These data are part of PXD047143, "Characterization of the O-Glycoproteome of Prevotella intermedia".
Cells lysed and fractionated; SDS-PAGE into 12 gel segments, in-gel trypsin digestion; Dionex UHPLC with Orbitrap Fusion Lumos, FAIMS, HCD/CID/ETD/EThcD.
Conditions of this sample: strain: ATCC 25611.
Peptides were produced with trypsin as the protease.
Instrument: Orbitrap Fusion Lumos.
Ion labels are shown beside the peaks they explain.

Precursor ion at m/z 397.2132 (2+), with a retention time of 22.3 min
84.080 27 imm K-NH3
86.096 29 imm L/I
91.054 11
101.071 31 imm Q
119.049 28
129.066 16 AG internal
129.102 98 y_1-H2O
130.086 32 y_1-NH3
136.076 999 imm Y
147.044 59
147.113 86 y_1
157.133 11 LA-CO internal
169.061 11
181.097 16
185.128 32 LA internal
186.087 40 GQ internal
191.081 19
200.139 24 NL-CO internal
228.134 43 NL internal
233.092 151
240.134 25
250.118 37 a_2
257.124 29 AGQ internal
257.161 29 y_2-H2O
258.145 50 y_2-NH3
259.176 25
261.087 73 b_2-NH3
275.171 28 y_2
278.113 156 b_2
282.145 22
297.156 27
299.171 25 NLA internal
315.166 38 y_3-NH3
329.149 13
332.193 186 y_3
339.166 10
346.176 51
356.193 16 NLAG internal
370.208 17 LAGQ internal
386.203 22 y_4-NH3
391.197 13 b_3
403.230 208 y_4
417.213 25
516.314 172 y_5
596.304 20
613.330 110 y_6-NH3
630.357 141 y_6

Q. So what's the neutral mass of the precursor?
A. 792.412 Da, found by subtracting 1.00728 from the m/z and multiplying the difference by 2.

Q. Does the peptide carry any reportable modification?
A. No, none to report.

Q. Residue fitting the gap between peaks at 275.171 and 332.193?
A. The gap comes to 57.022. The residue that fits is glycine (G), residue mass 57.021.

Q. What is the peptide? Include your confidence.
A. YNLAGQK
How sure: confident

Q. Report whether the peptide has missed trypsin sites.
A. None present.